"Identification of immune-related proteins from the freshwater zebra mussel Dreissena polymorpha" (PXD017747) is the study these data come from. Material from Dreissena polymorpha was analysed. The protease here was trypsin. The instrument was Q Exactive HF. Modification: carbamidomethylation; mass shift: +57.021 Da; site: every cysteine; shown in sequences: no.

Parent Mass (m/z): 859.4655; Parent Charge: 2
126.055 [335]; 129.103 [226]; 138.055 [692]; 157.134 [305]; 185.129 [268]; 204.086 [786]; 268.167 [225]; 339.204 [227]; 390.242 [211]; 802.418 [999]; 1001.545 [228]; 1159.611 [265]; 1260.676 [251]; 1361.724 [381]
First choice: AITATTGTAKPWESRK - 90%
Molecular formula: C75H124N22O24; Calculated monoisotopic mass: 1716.9159 Da; Error: +0.3 ppm; Backbone bonds with an ion: 7 of 15; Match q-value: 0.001; Protein match: Uncharacterized protein (DPMN_036568, A0A9D4M9N4); Protein positions: 506-521; Protein's organism: Dreissena polymorpha; Measured neutral mass: 1716.916 Da; Residues the ladder does not order: A1-I2, T3-A4, G7-T8, A9-K10, P11-E13, S14-K16
Matched peaks:
| m/z | ion |
|---|---|
| 390.24 | y3 |
| 802.42 | y6 |
| 1001.55 | y8 |
| 1159.61 | y10 |
| 1260.68 | y11 |
| 1361.72 | y12 |
| 185.13 | b2 |
| 129.10 | y1-H2O |
| 268.17 | b3-H2O |
| 339.20 | b4-H2O |
| 157.13 | a2 |